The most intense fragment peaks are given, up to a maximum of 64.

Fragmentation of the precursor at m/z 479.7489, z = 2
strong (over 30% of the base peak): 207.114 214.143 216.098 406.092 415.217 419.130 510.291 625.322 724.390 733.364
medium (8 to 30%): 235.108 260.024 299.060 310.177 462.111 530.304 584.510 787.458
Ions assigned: y2 at 310.177, y3 at 510.291, y4 at 625.322, y5 at 724.390, b2 at 235.108, a2 at 207.114, int. VDK[Lactyl] at 415.217
Proposed peptides:
1. AYVDK[Lactyl]YK, probability 0.90
PTMs: lactylation on K5 | Molecular formula: C45H67N9O14 | Mass error: +2.6 ppm | Share of listed intensity explained: 47% | Backbone bonds with an ion: 4 of 6 | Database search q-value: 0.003

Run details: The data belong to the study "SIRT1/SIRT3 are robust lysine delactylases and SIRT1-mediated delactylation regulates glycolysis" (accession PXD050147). Material from Homo sapiens was analysed. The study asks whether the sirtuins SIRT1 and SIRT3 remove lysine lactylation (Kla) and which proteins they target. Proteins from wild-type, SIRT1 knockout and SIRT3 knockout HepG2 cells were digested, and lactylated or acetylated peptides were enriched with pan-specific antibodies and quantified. Sample details: strain: HepG2; material: cells; health: hepatoblastoma; genotype: wild type; extract: lysine lactylation peptide enrichment (pan anti-Kla). The digesting enzyme was trypsin. How were the spectra acquired? On Q Exactive HF, using HCD.